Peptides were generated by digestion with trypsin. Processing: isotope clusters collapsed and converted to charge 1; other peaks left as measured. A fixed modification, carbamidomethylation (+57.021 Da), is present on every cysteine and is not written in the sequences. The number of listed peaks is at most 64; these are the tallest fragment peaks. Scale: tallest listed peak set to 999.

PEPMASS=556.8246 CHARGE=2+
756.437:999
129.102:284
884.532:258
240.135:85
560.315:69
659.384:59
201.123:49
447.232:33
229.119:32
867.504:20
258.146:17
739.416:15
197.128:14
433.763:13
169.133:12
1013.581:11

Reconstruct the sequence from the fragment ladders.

The neutral mass of the precursor (m/z 556.8246, 2+) is 1111.635 Da.

Starting from water plus a proton (19.018), the y series reads from the C-terminus:
y ion 447.232: +428.214 = residues not identified by this step
y ion 560.315: +113.083 = L/I
y ion 659.384: +99.069 = V
y ion 756.437: +97.053 = P
y ion 884.532: +128.095 = K
y ion 1013.581: +129.049 = E
From the last y ion to the whole peptide (MH+): 99.06 = V

Result: VEKPVL<428.214>, incomplete where a mass is shown. L stands for leucine or isoleucine, which have the same mass.

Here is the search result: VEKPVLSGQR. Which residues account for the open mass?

Gap 428.214 -> SGQR (428.213)
Peptide mass: 1111.635 Da (calculated).

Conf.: confident
Peaks accounted for: 169.133 (internal PV-28); 197.128 (internal PV); 201.123 (a(2)); 229.119 (b(2)); 240.135 (internal EK-18); 258.146 (internal EK); 433.763 (y(8)-18^2); 447.232 (y(4)); 560.315 (y(5)); 659.384 (y(6)); 739.416 (y(7)-17); 756.437 (y(7)); 867.504 (y(8)-17); 884.532 (y(8)); 1013.581 (y(9))